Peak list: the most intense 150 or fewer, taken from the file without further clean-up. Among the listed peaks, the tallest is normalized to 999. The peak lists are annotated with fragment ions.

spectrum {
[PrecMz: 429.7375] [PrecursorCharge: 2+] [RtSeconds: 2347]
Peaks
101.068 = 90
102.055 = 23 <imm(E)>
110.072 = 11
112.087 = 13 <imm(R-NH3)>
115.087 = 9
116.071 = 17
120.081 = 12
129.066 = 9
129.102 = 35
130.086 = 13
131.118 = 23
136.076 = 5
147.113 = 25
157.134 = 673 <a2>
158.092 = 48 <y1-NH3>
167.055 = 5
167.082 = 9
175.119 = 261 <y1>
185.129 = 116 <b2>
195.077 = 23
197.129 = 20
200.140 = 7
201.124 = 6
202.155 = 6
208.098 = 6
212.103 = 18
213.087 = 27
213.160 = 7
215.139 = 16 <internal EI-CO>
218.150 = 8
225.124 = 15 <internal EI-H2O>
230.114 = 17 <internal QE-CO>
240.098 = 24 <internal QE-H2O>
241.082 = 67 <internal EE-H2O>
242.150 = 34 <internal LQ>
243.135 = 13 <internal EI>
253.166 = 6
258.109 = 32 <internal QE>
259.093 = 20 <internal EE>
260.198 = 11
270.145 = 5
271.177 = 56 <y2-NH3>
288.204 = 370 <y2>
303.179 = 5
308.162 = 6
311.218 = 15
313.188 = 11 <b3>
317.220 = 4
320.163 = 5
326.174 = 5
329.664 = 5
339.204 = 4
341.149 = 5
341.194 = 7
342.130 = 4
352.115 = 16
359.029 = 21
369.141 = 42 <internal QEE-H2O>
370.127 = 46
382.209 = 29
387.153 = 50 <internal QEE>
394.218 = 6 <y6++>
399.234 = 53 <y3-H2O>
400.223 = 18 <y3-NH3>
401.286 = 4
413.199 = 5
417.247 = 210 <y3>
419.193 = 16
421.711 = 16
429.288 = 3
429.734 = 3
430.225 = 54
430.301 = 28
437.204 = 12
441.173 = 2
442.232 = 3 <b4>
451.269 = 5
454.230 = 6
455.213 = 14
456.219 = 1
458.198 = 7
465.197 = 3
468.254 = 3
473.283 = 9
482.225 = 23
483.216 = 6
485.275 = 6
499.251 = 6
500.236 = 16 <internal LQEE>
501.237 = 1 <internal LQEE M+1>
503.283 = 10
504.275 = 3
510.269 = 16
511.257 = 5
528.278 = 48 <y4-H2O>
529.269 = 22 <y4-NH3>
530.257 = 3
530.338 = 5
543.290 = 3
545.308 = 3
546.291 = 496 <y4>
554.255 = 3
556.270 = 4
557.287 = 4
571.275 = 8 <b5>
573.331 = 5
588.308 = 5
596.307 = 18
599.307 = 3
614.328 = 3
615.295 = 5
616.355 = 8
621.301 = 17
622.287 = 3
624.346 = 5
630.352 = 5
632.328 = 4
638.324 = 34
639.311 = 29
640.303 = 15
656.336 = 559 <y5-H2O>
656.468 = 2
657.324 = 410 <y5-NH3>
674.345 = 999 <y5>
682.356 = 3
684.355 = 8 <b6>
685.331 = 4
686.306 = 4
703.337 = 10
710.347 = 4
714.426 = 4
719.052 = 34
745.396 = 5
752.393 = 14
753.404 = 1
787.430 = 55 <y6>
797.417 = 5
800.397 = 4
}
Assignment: ALQEEIR
Posterior probability: 99%
Mods: none
Theoretical neutral mass: 857.4607 Da
Error: -0.3 ppm
Share of listed intensity explained: 81%
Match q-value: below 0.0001
Observed mass: 857.460 Da
Order not shown by the fragments: none

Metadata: Conditions of this sample: organism: Cuerna striata; material: spermatostyles (pooled from several males); extract: SDS-PAGE gel slice, in-gel tryptic digest; fraction: gel slice 2. Proteins were cut into peptides with trypsin. Measurements were performed with Orbitrap Fusion Lumos as the instrument.